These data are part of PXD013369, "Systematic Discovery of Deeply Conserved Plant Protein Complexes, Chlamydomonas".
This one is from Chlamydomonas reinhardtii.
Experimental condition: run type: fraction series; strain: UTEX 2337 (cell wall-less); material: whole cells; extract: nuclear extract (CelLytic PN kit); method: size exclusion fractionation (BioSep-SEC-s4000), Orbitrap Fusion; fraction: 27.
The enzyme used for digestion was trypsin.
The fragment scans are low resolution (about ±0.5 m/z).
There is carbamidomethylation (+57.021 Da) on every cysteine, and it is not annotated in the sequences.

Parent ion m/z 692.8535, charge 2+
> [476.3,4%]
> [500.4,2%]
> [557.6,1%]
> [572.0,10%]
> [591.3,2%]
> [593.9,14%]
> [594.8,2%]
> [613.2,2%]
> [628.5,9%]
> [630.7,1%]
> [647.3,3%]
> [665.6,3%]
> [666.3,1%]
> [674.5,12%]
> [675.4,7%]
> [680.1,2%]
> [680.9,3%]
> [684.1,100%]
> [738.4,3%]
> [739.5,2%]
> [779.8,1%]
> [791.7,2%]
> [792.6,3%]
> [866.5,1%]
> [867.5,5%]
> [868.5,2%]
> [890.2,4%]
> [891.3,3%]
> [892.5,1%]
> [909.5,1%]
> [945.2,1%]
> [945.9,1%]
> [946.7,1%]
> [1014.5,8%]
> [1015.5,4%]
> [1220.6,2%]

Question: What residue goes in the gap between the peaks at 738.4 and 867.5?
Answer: Measured gap 129.1 versus residue mass 129.0: a match to glutamate (E).

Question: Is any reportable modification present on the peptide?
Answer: No modifications to list.

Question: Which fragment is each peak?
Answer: 476.3 y4, 738.4 y6, 867.5 y7, 1014.5 y8, 572.0 y9(2+), 628.5 y10(2+), 647.3 b5, 909.5 b7, 500.4 b4-H2O, 1220.6 b10-H2O, 684.1 prec-H2O(2+), 739.5 y6 13C, 868.5 y7 13C, 1015.5 y8 13C

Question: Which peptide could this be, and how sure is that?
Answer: EIKFEFDTIDK
Confidence: confident

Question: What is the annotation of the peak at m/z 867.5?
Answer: The ion y7 gives the peak at m/z 867.5; it corresponds to the last 7 residues (EFDTIDK), charge 1+.

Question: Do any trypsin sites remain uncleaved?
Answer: Missed sites: 1, after K3.

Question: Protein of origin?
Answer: Ribulose bisphosphate carboxylase large chain (rbcL, P00877), residues 464 to 474.